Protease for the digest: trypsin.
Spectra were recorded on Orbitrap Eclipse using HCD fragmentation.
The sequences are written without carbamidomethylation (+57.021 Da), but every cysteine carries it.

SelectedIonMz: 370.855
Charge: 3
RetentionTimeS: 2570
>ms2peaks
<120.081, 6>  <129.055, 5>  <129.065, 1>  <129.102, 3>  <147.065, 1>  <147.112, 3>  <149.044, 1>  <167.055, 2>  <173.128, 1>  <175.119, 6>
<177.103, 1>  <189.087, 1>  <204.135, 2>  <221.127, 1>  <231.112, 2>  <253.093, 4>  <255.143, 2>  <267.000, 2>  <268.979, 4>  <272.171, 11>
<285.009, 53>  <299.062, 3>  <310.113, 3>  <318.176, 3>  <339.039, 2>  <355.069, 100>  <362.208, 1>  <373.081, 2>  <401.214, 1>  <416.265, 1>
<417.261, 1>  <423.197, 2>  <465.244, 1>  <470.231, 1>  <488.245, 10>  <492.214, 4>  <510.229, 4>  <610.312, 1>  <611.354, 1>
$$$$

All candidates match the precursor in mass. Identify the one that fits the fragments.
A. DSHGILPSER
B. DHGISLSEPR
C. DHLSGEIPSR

Chosen: B (DHGISLSEPR).

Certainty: high, 99%
Fragment annotation: 175.119 = y1; 253.093 = b2; 255.143 = y2-NH3; 272.171 = y2; 310.113 = b3; 401.214 = y3; 423.197 = b4; 470.231 = y4-H2O; 488.245 = y4; 492.214 = b5-H2O; 510.229 = b5